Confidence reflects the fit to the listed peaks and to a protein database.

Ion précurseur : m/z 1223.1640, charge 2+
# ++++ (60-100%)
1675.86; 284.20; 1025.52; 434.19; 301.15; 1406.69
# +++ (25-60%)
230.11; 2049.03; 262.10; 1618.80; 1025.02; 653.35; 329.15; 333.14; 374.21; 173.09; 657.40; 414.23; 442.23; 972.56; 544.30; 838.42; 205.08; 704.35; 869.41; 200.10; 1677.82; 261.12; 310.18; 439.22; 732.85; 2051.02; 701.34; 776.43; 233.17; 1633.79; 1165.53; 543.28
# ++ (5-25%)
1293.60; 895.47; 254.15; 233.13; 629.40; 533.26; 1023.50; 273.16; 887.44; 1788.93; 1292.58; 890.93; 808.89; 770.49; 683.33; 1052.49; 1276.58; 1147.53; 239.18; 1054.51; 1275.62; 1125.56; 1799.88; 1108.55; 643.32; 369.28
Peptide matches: {"LGILPYLGPDGK[Biotin]TQITIEYK": "very low, 35%"}
Observed mass: 2444.313 Da
Explained peaks: 284.20 -> b3, 310.18 -> y2, 374.21 -> LPY internal, 439.22 -> y3, 629.40 -> a6, 653.35 -> y5, 657.40 -> b6, 770.49 -> b7, 838.42 -> y13++, 1025.02 -> y16++, 1025.52 -> y16++ 13C, 1618.80 -> y12, 1675.86 -> y13, 1788.93 -> y14, 2049.03 -> y16

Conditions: Conditions of this sample: organism: Plasmodium falciparum; strain: NF54; extract: streptavidin pull-down of biotinylated proteins; method: nanoLC-MS/MS Orbitrap Exploris 480 DDA positive mode. The digesting enzyme was trypsin. The fragmentation method was HCD.